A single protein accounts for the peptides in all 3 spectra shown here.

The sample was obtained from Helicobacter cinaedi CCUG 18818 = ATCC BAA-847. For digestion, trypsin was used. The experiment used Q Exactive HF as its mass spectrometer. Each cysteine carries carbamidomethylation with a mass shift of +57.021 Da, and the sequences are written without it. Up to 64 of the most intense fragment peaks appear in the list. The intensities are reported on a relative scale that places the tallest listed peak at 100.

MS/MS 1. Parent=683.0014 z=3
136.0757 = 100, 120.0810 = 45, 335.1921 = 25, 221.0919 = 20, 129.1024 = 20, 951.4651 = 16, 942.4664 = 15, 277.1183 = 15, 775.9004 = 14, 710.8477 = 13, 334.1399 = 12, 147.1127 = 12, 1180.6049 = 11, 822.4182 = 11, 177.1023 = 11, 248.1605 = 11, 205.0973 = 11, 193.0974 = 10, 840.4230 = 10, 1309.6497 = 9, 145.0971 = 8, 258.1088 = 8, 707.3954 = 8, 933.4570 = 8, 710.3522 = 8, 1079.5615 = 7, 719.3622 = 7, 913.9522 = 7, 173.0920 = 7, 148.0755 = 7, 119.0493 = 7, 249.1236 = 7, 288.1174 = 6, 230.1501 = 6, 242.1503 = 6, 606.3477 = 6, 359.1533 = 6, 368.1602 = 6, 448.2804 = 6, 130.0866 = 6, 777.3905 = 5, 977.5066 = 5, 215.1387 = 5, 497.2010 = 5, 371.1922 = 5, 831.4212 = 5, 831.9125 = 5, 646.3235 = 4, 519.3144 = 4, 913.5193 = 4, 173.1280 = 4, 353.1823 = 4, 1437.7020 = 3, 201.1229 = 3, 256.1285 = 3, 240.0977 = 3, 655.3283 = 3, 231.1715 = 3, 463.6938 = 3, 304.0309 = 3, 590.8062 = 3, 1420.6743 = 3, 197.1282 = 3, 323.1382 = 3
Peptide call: YGFEIQETKEDTSAISTK
Confidence in the match: 99%
Ions assigned:
F immonium: 120.0810
y1-H2O: 129.1024
y1-NH3: 130.0866
Y immonium: 136.0757
y1: 147.1127
internal IS-CO: 173.1280
internal GF-CO: 177.1023
a2: 193.0974
internal IS: 201.1229
internal GF: 205.0973
b2: 221.0919
y2-H2O: 230.1501
internal QE-H2O: 240.0977
internal IQ: 242.1503
y2: 248.1605
internal FE-CO: 249.1236
internal QE: 258.1088
internal FE: 277.1183
internal GFE: 334.1399
y3: 335.1921
internal EIQ-H2O: 353.1823
b3: 368.1602
internal EIQ: 371.1922
y4: 448.2804
b4: 497.2010
y5: 519.3144
y11++: 590.8062
y6: 606.3477
y12-H2O++: 646.3235
y12++: 655.3283
y7: 707.3954
y13-H2O++: 710.3522
y13-NH3++: 710.8477
y13++: 719.3622
y14++: 775.9004
y8: 822.4182
y15-H2O++: 831.4212
y15-NH3++: 831.9125
y15++: 840.4230
y16++: 913.9522
y9-H2O: 933.4570
y17++: 942.4664
y9: 951.4651
y10: 1079.5615
y11: 1180.6049
y12: 1309.6497
y13-NH3: 1420.6743
y13: 1437.7020

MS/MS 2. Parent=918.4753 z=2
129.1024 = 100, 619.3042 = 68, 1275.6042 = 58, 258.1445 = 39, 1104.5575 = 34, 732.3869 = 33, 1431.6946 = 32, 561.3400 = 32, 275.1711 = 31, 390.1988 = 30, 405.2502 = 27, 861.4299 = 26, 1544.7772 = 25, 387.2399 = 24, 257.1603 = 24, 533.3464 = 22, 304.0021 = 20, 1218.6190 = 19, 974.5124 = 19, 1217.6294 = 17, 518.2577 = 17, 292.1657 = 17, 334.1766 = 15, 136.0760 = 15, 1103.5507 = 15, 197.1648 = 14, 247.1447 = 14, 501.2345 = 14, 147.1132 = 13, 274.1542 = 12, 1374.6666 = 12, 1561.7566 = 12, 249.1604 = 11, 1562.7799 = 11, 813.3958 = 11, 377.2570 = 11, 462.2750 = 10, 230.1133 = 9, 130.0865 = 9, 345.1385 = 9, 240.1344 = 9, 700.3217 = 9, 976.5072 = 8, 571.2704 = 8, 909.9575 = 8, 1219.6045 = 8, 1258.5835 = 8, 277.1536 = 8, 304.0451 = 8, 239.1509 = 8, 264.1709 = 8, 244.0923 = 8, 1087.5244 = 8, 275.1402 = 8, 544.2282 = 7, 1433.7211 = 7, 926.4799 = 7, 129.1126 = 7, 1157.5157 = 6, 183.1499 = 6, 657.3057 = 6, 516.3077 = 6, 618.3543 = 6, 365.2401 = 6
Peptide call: KYLGVGDELEITQDQK
Confidence in the match: 99%
Ions assigned:
y1-H2O: 129.1024
y1-NH3: 130.0865
Y immonium: 136.0760
y1: 147.1132
internal TQ: 230.1133
internal QD: 244.0923
internal YL-CO: 249.1604
y2-H2O: 257.1603
y2-NH3: 258.1445
a2: 264.1709
b2-H2O: 274.1542
b2-NH3: 275.1402
y2: 275.1711
internal YL: 277.1536
b2: 292.1657
internal YLG: 334.1766
internal TQD: 345.1385
a3: 377.2570
b3-H2O: 387.2399
y3: 390.1988
b3: 405.2502
b4: 462.2750
y4-NH3: 501.2345
y4: 518.2577
a5: 533.3464
b5: 561.3400
b6: 618.3543
y5: 619.3042
y6: 732.3869
y7: 861.4299
precursor-NH3++: 909.9575
y8: 974.5124
b10-NH3: 1087.5244
y9: 1103.5507
b10: 1104.5575
b11: 1217.6294
y11-NH3: 1258.5835
y11: 1275.6042
y12: 1374.6666
y13: 1431.6946
y14: 1544.7772
b14: 1561.7566

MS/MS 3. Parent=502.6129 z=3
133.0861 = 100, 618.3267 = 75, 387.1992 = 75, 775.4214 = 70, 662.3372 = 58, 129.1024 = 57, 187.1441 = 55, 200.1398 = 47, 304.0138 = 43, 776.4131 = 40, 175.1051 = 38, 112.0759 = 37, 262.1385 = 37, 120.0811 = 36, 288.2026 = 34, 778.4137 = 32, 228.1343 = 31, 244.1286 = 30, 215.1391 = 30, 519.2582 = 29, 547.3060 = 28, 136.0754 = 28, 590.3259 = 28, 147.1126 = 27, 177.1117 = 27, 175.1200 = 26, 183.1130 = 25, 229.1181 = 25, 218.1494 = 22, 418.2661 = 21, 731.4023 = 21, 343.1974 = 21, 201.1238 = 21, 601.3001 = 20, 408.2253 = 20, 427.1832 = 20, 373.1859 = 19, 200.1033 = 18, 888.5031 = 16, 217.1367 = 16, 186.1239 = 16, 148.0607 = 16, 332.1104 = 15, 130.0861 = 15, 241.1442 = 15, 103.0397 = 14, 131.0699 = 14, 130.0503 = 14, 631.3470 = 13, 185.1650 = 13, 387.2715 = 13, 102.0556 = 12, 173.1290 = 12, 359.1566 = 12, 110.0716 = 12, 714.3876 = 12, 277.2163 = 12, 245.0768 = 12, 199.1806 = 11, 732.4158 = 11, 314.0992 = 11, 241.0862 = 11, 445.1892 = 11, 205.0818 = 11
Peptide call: KDFQVILDESLAK
Confidence in the match: 99%
Ions assigned:
E immonium: 102.0556
F immonium: 120.0811
y1-H2O: 129.1024
y1-NH3: 130.0861
y1: 147.1126
y2-H2O: 200.1398
y2-NH3: 201.1238
y2: 218.1494
b2: 244.1286
internal DES-H2O: 314.0992
internal DES: 332.1104
b3-H2O: 373.1859
y4: 418.2661
internal LDES: 445.1892
b4: 519.2582
y5: 547.3060
a5: 590.3259
b5-NH3: 601.3001
b5: 618.3267
y6: 662.3372
b6-NH3: 714.3876
b6: 731.4023
y7: 775.4214
y8: 888.5031

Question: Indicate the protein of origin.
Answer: Lipoprotein (HCBAA847_1967, A0AAI8MNW7).

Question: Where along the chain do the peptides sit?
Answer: KDFQVILDESLAK (65-77), YGFEIQETKEDTSAISTK (98-115), KYLGVGDELEITQDQK (149-164).

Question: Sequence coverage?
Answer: 47 of 185 residues covered (25%).